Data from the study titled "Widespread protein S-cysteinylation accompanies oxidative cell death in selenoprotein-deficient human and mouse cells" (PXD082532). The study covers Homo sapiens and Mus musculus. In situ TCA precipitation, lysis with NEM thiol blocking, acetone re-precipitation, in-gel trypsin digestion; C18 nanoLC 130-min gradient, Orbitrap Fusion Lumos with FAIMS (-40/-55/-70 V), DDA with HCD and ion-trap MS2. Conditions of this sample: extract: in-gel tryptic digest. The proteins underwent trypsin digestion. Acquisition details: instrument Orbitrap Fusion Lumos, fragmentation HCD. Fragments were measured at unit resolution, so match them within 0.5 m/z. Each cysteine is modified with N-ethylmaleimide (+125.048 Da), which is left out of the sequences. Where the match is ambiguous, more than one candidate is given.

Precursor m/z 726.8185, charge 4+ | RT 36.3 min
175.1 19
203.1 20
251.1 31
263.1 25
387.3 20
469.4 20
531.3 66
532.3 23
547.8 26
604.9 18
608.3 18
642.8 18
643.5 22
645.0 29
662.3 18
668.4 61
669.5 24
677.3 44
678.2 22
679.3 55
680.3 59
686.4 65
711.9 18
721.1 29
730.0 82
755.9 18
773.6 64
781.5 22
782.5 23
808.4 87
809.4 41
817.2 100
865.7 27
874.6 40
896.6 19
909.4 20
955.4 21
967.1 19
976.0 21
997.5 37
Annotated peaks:
387.3 → y3 +LRV
531.3 → y5 +GS
668.4 → y6 +H
781.5 → y7 +L
896.6 → y8 +D
997.5 → y9 +T
642.8 → y12 2+ +GTE
686.4 → y13 2+ +S
730.0 → y14 2+ +S
773.6 → y15 2+ +S
817.2 → y16 2+ +S
874.6 → y17 2+ +D
251.1 → b2 +LH
608.3 → b5 +NEN
679.3 → b6 +A
808.4 → b7 +E
955.4 → b8 +M[Oxidation]
680.3 → b12 2+
721.1 → y14-H2O 2+
662.3 → b6-NH3
909.4 → y18-NH3 2+ or y18-H2O 2+
532.3 → y5 iso1
669.5 → y6 iso1
809.4 → b7 iso1
Ranking:
1. LHNENAEM[Oxidation]DSDSSSSGTETDLHGSLRV	0.99
Elemental formula: C114H182N36O51S; Mass error: -0.9 ppm; Share of listed intensity explained: 73%; Bond coverage: 17 of 26; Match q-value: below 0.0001; Observed mass: 2903.245 Da; Residues whose order the peaks leave open: L1-H2, N3-N5, D9-S10, G16-E18, G23-S24, L25-V27